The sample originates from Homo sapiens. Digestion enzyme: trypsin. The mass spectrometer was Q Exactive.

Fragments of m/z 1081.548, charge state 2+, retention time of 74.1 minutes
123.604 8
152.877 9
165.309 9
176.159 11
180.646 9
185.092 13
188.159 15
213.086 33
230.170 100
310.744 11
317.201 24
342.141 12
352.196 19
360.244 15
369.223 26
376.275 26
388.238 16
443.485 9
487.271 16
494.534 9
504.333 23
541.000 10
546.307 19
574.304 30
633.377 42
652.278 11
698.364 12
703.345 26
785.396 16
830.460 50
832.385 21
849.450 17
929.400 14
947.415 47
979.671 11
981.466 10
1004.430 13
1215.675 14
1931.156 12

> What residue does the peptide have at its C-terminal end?
K, that is, lysine.

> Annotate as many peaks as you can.
mz,ion
376.275,y(1)+ +K[+229.1629]
504.333,y(2)+ +Q
633.377,y(3)+ +E
849.450,y(5)+ +TD
1215.675,y(9)+
317.201,b(1)+ +[+229.1629]-S
388.238,b(2)+ +A
574.304,b(4)+ +GE
703.345,b(5)+ +E
832.385,b(6)+ +E
947.415,b(7)+ +D
1004.430,b(8)+ +G
929.400,b(7)-H2O+
360.244,a(2)+
546.307,a(4)+
230.170,tag ion

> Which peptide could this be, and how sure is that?
[+229.1629]-SAGEEEDGPVLTDEQK[+229.1629] - very strong, 99%

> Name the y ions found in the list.
y1, y2, y3, y5 and y9.

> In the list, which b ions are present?
b1, b2, b4, b5, b6, b7 and b8.

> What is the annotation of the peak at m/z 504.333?
For m/z 504.333, the assignment is y(2)+: the last 2 residues (QK), charge 1+.

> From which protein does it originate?
ADP-ribosylation factor-like protein 6-interacting protein 4 (ARL6IP4, Q66PJ3), residues 148 to 163.